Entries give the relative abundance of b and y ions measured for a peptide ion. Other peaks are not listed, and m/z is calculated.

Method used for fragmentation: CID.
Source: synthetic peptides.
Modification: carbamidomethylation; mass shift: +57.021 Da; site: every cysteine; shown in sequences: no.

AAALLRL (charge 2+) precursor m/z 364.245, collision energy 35
    132.102 [11] (y1+)
    143.081 [34] (b2+)
    214.119 [18] (b3+)
    288.203 [13] (y2+)
    293.208 [14] (y5++)
    298.698 [36] (b6++)
    327.203 [37] (b4+)
    328.726 [7] (y6++)
    401.287 [67] (y3+)
    440.287 [8] (b5+)
    514.371 [36] (y4+)
    585.408 [100] (y5+)
    596.388 [23] (b6+)
    656.445 [2] (y6+)

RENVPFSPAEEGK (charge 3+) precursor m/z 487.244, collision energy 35
    204.134 [6] (y2+)
    298.661 [24] (b5++)
    315.658 [61] (y6++)
    333.177 [3] (y3+)
    359.174 [55] (y7++)
    372.195 [15] (b6++)
    400.194 [15] (b3+)
    415.711 [55] (b7++)
    462.219 [6] (y4+)
    464.238 [9] (b8++)
    481.235 [100] (y9++)
    499.262 [73] (b4+)
    533.257 [6] (y5+)
    564.278 [70] (b10++)
    628.799 [6] (b11++)
    630.309 [67] (y6+)
    657.310 [73] (b12++)
    717.341 [24] (y7+)
    743.383 [27] (b6+)
    830.416 [24] (b7+)
    864.410 [9] (y8+)
    961.463 [6] (y9+)

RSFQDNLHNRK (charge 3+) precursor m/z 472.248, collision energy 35
    244.140 [3] (b2+)
    260.137 [3] (b4++)
    277.662 [29] (y4++)
    303.214 [4] (y2+)
    317.651 [1] (b5++)
    334.204 [13] (y5++)
    374.672 [4] (b6++)
    391.209 [100] (b3+)
    417.257 [33] (y3+)
    431.214 [6] (b7++)
    448.738 [4] (y7++)
    499.744 [7] (b8++)
    519.267 [13] (b4+)
    554.316 [58] (y4+)
    556.765 [4] (b9++)
    586.302 [3] (y9++)
    629.818 [7] (y10++)
    634.294 [71] (b5+)
    667.400 [6] (y5+)
    748.337 [32] (b6+)
    781.443 [1] (y6+)
    861.421 [14] (b7+)

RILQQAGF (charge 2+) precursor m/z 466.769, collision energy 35
    166.086 [46] (y1+)
    223.108 [64] (y2+)
    270.192 [6] (b2+)
    294.145 [23] (y3+)
    320.200 [6] (b5++)
    355.719 [22] (b6++)
    383.277 [30] (b3+)
    384.230 [59] (b7++)
    422.203 [28] (y4+)
    511.335 [38] (b4+)
    550.262 [23] (y5+)
    639.394 [45] (b5+)
    663.346 [6] (y6+)
    710.431 [100] (b6+)
    767.452 [89] (b7+)

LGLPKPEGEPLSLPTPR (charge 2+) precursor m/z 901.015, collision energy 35
    470.272 [8] (y4+)
    509.345 [3] (b5+)
    583.356 [4] (y5+)
    646.846 [17] (y12++)
    670.388 [4] (y6+)
    710.893 [5] (y13++)
    735.440 [4] (b7+)
    759.420 [54] (y14++)
    792.461 [2] (b8+)
    815.962 [12] (y15++)
    844.473 [6] (y16++)
    880.525 [31] (y8+)
    921.504 [6] (b9+)
    1009.568 [3] (y9+)
    1066.589 [13] (y10+)
    1131.641 [2] (b11+)
    1195.632 [2] (y11+)
    1218.673 [2] (b12+)
    1292.684 [100] (y12+)
    1331.757 [5] (b13+)
    1420.779 [3] (y13+)
    1517.832 [5] (y14+)
    1529.857 [1] (b15+)

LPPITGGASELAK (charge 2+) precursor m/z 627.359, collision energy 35
    211.144 [9] (b2+)
    308.197 [3] (b3+)
    421.281 [4] (b4+)
    522.329 [35] (b5+)
    547.309 [2] (y5+)
    570.817 [100] (y12++)
    579.350 [2] (b6+)
    618.346 [5] (y6+)
    675.367 [3] (y7+)
    732.389 [15] (y8+)
    833.436 [18] (y9+)
    923.483 [1] (b10+)
    946.520 [3] (y10+)
    1043.573 [68] (y11+)
    1107.604 [1] (b12+)

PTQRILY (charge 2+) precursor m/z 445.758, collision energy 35
    182.081 [27] (y1+)
    199.108 [12] (b2+)
    242.137 [3] (b4++)
    282.679 [6] (y4++)
    295.165 [17] (y2+)
    298.679 [33] (b5++)
    327.166 [2] (b3+)
    346.708 [9] (y5++)
    355.221 [100] (b6++)
    397.232 [3] (y6++)
    408.249 [1] (y3+)
    483.267 [9] (b4+)
    564.350 [7] (y4+)
    596.352 [28] (b5+)
    692.409 [40] (y5+)
    709.436 [39] (b6+)
    793.457 [19] (y6+)

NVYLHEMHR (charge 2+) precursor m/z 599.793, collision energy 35
    175.119 [7] (y1+)
    214.119 [10] (b2+)
    286.634 [2] (y4++)
    312.178 [7] (y2+)
    314.166 [1] (b5++)
    355.164 [23] (y5++)
    377.182 [35] (b3+)
    411.706 [9] (y6++)
    443.218 [41] (y3+)
    444.208 [12] (b7++)
    490.266 [10] (b4+)
    493.237 [100] (y7++)
    512.737 [6] (b8++)
    542.771 [20] (y8++)
    572.261 [49] (y4+)
    627.325 [9] (b5+)
    709.320 [73] (y5+)
    756.367 [14] (b6+)
    822.404 [37] (y6+)
    887.408 [10] (b7+)
    985.467 [56] (y7+)
    1024.467 [15] (b8+)

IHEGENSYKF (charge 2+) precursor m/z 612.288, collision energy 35
    251.150 [47] (b2+)
    294.181 [10] (y2+)
    380.193 [25] (b3+)
    437.214 [1] (b4+)
    457.245 [4] (y3+)
    529.749 [13] (b9++)
    544.277 [3] (y4+)
    555.746 [100] (y9++)
    566.257 [7] (b5+)
    658.320 [7] (y5+)
    680.300 [6] (b6+)
    767.332 [10] (b7+)
    787.362 [2] (y6+)
    844.384 [37] (y7+)
    930.395 [54] (b8+)
    973.426 [96] (y8+)
    1058.490 [6] (b9+)
    1110.485 [1] (y9+)

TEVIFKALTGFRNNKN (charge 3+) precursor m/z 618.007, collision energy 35
    231.098 [23] (b2+)
    330.166 [17] (b3+)
    425.220 [3] (y7++)
    443.250 [5] (b4+)
    475.744 [4] (y8++)
    489.242 [1] (y4+)
    502.295 [3] (b9++)
    530.805 [5] (b10++)
    532.286 [2] (y9++)
    567.804 [24] (y10++)
    590.318 [14] (b5+)
    604.340 [6] (b11++)
    631.852 [13] (y11++)
    645.343 [1] (y5+)
    682.390 [2] (b12++)
    705.386 [32] (y12++)
    718.413 [2] (b6+)
    739.412 [5] (b13++)
    761.928 [69] (y13++)
    789.451 [6] (b7+)
    792.411 [1] (y6+)
    796.433 [8] (b14++)
    811.462 [100] (y14++)
    849.433 [8] (y7+)
    860.481 [57] (b15++)
    875.984 [6] (y15++)
    902.535 [3] (b8+)
    950.480 [3] (y8+)
    1003.582 [3] (b9+)
    1134.601 [2] (y10+)

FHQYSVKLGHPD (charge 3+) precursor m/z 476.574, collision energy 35
    213.093 [4] (y4++)
    231.098 [100] (y2+)
    269.635 [6] (y5++)
    285.135 [88] (b2+)
    288.632 [4] (b4++)
    332.148 [4] (b5++)
    333.682 [10] (y6++)
    368.156 [6] (y3+)
    383.216 [6] (y7++)
    413.193 [22] (b3+)
    425.178 [22] (y4+)
    426.732 [6] (y8++)
    445.730 [6] (b7++)
    502.272 [4] (b8++)
    508.264 [18] (y9++)
    530.782 [4] (b9++)
    538.262 [41] (y5+)
    572.293 [84] (y10++)
    576.257 [14] (b4+)
    599.312 [92] (b10++)
    640.823 [33] (y11++)
    647.838 [2] (b11++)
    663.289 [10] (b5+)
    666.357 [16] (y6+)
    762.357 [14] (b6+)
    765.425 [4] (y7+)
    852.457 [6] (y8+)

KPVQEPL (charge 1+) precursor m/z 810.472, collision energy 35
    229.155 [3] (y2+)
    325.223 [11] (b3+)
    358.197 [2] (y3+)
    453.282 [6] (b4+)
    486.256 [10] (y4+)
    582.325 [100] (b5+)
    585.324 [2] (y5+)
    679.377 [5] (b6+)
    682.377 [14] (y6+)